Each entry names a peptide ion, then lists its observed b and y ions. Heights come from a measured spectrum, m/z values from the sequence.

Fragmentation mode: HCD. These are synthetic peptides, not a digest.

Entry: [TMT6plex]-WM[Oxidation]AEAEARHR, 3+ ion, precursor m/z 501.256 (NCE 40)
175.119,999 [y1]
270.162,480 [y4^2]
312.178,170 [y2]
334.683,20 [y5^2]
370.202,220 [y6^2]
416.250,170 [b1]
470.241,90 [y8^2]
539.316,60 [y4]
563.285,110 [b2]
595.795,20 [b8^2]
634.322,100 [b3]
668.359,20 [y5]
739.396,40 [y6]
763.365,50 [b4]
834.402,30 [b5]
939.476,30 [y8]
1034.481,20 [b7]

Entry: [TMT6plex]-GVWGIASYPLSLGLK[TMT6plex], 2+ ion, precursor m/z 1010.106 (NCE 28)
287.192,100 [b1]
376.276,509 [y1]
386.260,529 [b2]
489.360,110 [y2]
546.381,440 [y3]
572.339,410 [b3]
629.361,210 [b4]
659.465,170 [y4]
742.445,689 [b5]
746.497,190 [y5]
813.482,509 [b6]
817.479,70 [y13^2]
859.581,30 [y6]
900.514,310 [b7]
956.634,999 [y7]
1063.577,490 [b8]
1119.698,210 [y8]
1206.729,220 [y9]
1273.714,30 [b10]
1277.767,280 [y10]
1360.746,60 [b11]
1390.851,50 [y11]
1447.872,90 [y12]
1473.830,30 [b12]
1633.952,50 [y13]

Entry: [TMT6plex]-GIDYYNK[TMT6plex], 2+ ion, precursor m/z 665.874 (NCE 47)
287.192,759 [b1]
376.276,210 [y1]
400.276,180 [b2]
490.319,140 [y2]
515.303,999 [b3]
653.382,60 [y3]
678.366,110 [b4]
816.445,40 [y4]
841.429,20 [b5]
955.472,10 [b6]

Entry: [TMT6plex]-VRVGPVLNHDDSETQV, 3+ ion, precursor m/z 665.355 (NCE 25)
118.086,36 [y1]
246.145,273 [y2]
347.193,182 [y3]
475.821,73 [b7^2]
532.843,73 [b8^2]
601.372,145 [b9^2]
658.885,218 [b10^2]
716.399,363 [b11^2]
759.915,164 [b12^2]
824.436,999 [b13^2]
874.960,727 [b14^2]
938.989,182 [b15^2]

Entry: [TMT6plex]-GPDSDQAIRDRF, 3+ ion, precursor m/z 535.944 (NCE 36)
166.086,72 [y1]
287.192,132 [b1]
322.187,265 [y2]
389.222,36 [y6^2]
437.214,84 [y3]
453.251,638 [y7^2]
499.271,614 [b3]
554.281,325 [y9^2]
585.309,60 [b9^2]
586.303,217 [b4]
611.794,24 [y10^2]
642.823,313 [b10^2]
660.321,84 [y11^2]
701.330,999 [b5]
829.389,108 [b6]
900.426,120 [b7]

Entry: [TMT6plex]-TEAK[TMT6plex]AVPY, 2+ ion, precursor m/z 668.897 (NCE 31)
279.134,120 [y2]
331.218,10 [b1]
444.781,50 [b4^2]
460.260,30 [b2]
480.300,370 [b5^2]
529.834,999 [b6^2]
531.298,20 [b3]
578.361,20 [b7^2]
877.534,20 [y6]
888.555,20 [b4]
959.593,70 [b5]
1006.577,10 [y7]
1058.661,110 [b6]